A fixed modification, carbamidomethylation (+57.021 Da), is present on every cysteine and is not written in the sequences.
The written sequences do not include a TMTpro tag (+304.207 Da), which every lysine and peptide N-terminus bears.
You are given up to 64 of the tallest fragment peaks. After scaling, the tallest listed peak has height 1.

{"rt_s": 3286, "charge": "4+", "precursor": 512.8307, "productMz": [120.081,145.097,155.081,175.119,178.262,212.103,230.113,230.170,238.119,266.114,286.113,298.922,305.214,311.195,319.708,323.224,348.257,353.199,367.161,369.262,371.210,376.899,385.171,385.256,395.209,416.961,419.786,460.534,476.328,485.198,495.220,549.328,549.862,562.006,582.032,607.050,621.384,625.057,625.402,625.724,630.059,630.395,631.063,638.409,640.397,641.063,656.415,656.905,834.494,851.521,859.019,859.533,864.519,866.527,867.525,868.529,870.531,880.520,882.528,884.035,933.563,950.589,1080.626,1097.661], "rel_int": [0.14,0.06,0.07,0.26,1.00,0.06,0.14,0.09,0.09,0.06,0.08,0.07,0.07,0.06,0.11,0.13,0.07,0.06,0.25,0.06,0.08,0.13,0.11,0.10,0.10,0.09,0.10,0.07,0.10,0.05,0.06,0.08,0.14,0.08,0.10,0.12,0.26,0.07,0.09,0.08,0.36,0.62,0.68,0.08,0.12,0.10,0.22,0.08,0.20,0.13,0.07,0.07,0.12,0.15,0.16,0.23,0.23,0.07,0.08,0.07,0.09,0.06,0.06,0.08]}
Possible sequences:
#1 KTIFVGGVPRPLR	99%
Precursor error: +1.0 ppm
Explained intensity: 27%
Bonds covered: 9 of 12
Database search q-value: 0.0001
Neutral mass: 2047.294 Da
Stretches of unproven order: P9-R10, P11-L12
Ion assignments:
* 175.119 = y1
* 385.256 = y3
* 638.409 = y5
* 319.708 = y5(2+)
* 851.521 = y8
* 950.589 = y9
* 1097.661 = y10
* 549.328 = y10(2+)
* 369.262 = b1(2+)
* 419.786 = b2(2+)
* 476.328 = b3(2+)
* 549.862 = b4(2+)
* 656.415 = b7(2+)
* 625.402 = b12(3+)
* 621.384 = y5-NH3
* 311.195 = y5-NH3(2+)
* 834.494 = y8-NH3
* 933.563 = y9-NH3
* 1080.626 = y10-NH3
* 120.081 = imm. F
* 305.214 = intact tag

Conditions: Material from Mus musculus was analysed. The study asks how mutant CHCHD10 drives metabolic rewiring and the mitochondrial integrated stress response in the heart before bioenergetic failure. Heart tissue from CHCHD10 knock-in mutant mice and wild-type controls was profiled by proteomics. Sample details: material: heart. The protease used was trypsin. Data were collected with HCD fragmentation on Orbitrap Fusion Lumos.